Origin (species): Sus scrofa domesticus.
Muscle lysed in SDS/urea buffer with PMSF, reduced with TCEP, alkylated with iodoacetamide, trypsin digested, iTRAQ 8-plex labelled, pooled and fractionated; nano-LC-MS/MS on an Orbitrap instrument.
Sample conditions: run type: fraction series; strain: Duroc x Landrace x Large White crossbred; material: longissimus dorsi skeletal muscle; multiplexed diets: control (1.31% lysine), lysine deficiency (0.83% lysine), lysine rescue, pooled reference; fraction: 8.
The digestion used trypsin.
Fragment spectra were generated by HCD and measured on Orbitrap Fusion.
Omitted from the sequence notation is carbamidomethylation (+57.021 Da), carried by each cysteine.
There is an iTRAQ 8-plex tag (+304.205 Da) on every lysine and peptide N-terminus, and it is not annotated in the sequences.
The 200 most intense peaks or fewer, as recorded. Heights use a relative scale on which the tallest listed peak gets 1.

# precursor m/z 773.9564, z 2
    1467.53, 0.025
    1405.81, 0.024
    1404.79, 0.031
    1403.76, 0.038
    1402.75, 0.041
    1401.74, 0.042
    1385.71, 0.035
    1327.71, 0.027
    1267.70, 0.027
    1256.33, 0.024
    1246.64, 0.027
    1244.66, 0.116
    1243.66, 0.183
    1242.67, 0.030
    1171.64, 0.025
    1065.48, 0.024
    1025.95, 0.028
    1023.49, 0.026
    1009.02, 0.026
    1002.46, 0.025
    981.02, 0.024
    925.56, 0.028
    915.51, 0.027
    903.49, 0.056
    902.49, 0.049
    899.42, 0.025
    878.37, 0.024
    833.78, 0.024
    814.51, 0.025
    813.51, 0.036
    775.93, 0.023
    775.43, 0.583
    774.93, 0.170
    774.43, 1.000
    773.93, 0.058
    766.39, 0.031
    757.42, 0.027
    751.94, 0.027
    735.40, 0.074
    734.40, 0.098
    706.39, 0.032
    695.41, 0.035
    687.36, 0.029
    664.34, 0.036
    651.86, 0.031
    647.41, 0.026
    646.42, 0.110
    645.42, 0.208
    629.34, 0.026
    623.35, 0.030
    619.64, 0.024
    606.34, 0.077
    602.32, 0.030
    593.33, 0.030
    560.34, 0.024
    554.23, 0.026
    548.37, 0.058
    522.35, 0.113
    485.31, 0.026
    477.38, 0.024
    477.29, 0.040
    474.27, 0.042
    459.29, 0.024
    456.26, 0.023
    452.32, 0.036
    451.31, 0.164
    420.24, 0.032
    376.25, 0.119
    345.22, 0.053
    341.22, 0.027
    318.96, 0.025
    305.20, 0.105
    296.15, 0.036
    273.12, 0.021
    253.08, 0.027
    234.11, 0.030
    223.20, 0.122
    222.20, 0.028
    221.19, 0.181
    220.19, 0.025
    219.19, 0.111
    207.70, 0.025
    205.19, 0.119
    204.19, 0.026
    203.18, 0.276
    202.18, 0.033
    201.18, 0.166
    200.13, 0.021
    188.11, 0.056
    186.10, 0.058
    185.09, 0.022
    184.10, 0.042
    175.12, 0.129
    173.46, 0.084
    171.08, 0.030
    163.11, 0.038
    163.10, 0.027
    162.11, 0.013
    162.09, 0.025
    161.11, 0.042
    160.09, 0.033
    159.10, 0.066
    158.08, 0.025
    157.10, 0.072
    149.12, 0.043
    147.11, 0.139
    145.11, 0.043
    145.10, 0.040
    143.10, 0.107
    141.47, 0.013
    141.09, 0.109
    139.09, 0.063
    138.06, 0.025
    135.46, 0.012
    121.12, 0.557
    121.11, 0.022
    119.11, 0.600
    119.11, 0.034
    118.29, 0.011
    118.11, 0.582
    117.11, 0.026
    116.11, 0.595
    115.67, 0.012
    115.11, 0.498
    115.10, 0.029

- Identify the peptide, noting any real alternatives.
  ATEQPAPPK, very high, 99%

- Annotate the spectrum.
  * 451.31 = y1
* 548.37 = y2
* 645.42 = y3
* 813.51 = y5
* 1171.64 = y8
* 376.25 = b1
* 477.29 = b2
* 606.34 = b3
* 734.40 = b4
* 902.49 = b6
* 459.29 = b2-H2O
* 115.11 = tag reporter
* 116.11 = tag reporter
* 117.11 = tag reporter
* 118.11 = tag reporter
* 119.11 = tag reporter
* 119.11 = tag reporter
* 121.11 = tag reporter
* 121.12 = tag reporter
* 452.32 = y1 isotope
* 646.42 = y3 isotope
* 735.40 = b4 isotope
* 814.51 = y5 isotope
* 903.49 = b6 isotope

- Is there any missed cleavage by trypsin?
  Zero.